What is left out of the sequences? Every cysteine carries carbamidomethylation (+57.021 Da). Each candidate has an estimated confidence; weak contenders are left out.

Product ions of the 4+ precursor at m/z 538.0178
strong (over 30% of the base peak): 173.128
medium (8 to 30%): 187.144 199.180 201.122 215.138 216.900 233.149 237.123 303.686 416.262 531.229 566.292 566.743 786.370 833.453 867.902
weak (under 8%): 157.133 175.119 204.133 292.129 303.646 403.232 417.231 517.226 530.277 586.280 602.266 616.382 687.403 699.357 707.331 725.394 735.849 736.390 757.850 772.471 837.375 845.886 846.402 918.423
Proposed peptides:
1. TYTSLQSPADKDYLYDIR | 60%
Interpreted peaks:
  566.292 b5
  237.123 a2
  175.119 y1
  403.232 y3
  735.849 b13++

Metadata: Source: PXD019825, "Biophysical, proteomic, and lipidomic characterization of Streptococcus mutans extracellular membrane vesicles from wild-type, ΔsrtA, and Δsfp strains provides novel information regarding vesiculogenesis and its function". Sample organism: Streptococcus mutans serotype C. Recorded for this sample: material: cytoplasmic membrane; medium: Terleckyj defined medium; genotype: wild type. Cleavage enzyme: trypsin. The data come from Q Exactive HF.